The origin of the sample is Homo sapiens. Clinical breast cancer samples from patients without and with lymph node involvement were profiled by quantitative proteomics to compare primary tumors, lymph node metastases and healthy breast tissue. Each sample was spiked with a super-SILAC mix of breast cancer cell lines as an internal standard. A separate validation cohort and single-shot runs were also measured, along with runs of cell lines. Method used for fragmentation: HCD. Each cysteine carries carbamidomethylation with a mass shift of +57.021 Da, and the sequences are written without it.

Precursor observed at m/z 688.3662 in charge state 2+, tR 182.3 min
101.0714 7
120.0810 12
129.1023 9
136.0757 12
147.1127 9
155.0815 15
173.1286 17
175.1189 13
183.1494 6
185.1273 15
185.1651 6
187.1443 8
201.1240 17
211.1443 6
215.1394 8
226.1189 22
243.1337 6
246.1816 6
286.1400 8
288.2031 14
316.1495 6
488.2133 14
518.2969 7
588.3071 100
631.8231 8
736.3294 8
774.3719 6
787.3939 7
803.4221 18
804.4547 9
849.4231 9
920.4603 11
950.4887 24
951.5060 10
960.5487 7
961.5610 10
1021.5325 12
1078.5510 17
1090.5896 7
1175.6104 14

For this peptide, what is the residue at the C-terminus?
Arginine [R].

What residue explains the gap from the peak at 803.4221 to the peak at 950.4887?
The residue mass of phenylalanine (F) is 147.0684, which matches the gap of 147.0666.

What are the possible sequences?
{"ISPGAFN(+0.98)GLTELR": 0.99}

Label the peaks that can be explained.
120.08 immonium F
155.08 int. PG
173.13 a2
175.12 y1
187.14 int. LT-CO
201.12 b2
215.14 int. LT
226.12 int. PGA
243.13 int. EL
286.14 int. N(+0.98)GL
288.20 y2
488.21 int. PGAFN(+0.98)
518.30 y4
588.31 y11++
631.82 y12++
803.42 y7
950.49 y8
1021.53 y9
1078.55 y10
1175.61 y11

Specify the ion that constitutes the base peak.
m/z 588.3071 is due to y11++, that is, the last 11 residues (PGAFNGLTELR), charge 2+.

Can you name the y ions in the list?
y1, y2, y4, y7, y8, y9, y10, y11 and y12.